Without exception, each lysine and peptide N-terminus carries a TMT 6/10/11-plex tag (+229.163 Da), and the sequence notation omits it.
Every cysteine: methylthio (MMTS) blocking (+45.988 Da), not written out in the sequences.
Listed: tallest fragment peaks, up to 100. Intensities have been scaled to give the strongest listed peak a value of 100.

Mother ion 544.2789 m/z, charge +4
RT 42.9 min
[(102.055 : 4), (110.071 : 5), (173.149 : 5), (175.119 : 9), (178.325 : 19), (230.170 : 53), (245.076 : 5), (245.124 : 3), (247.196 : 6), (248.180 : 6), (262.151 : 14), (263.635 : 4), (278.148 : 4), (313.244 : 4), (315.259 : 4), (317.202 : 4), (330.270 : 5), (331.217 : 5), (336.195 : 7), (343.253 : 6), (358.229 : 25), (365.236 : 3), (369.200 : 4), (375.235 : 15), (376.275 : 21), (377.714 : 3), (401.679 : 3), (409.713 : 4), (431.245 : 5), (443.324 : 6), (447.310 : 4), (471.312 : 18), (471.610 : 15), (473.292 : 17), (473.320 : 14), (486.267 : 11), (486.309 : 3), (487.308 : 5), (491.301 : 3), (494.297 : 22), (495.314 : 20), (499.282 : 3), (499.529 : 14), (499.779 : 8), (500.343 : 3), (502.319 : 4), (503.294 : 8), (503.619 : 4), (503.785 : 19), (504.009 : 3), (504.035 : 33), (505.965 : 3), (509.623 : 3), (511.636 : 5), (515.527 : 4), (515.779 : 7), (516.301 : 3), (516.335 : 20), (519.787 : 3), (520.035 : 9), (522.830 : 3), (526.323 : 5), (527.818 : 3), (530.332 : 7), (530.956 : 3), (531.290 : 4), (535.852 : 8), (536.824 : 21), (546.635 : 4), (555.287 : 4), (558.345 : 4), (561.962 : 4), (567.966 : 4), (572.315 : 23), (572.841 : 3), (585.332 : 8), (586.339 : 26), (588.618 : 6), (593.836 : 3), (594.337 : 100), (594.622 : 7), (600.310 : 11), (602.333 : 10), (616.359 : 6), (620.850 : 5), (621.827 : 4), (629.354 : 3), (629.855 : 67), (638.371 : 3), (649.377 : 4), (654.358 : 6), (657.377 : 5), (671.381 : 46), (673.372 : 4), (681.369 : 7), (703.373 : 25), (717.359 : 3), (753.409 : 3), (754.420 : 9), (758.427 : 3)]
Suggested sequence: QLDEKDAM(ox)VS(ph)QLSR
Conf.: firm, 99%
Modifications: oxidation on M8 and phosphorylation on S10 | Precursor mass error: +0.4 ppm | Share of listed intensity explained: 54% | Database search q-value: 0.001 | Source protein: Myosin-4 (Myh4, Q5SX39) | Protein positions: 1294-1307 | Neutral mass: 2173.086 Da | Residues whose order the peaks leave open: E4-K5, V9-S10
Matched peaks:
| m/z | ion |
|---|---|
| 102.055 | E immonium |
| 175.119 | y1 |
| 230.170 | intact tag |
| 245.076 | DE internal |
| 245.124 | y2-17 |
| 262.151 | y2 |
| 336.195 | y6-98^2 |
| 358.229 | b1 |
| 375.235 | y3 |
| 409.713 | y7-98^2 |
| 471.312 | b2 |
| 473.292 | KD internal |
| 486.267 | y4-17 |
| 487.308 | EK internal |
| 503.294 | y4 |
| 519.787 | precursor-98^4 |
| 527.818 | b5-18^2 |
| 536.824 | b5^2 |
| 558.345 | a3 |
| 572.315 | y5-98 |
| 585.332 | b6-18^2 |
| 586.339 | b3 |
| 594.337 | b6^2 |
| 602.333 | DEK internal |
| 620.850 | b7-18^2 |
| 629.855 | b7^2 |
| 671.381 | y6-98 |
| 673.372 | EKDA internal |
| 681.369 | y10-98^2 |
| 703.373 | b8^2 |
| 717.359 | DEKD internal |

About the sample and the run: Derived from Mus musculus. The sample: strain: C57BL/6J; material: quadriceps muscle; extract: TiO2 phosphopeptide enrichment (acetyl-lysine flow-through); sex: male; mixed groups: young, aged, aged + Corylin, pooled reference. Peptides were generated by digestion with trypsin. Instrument used: Orbitrap Fusion Lumos.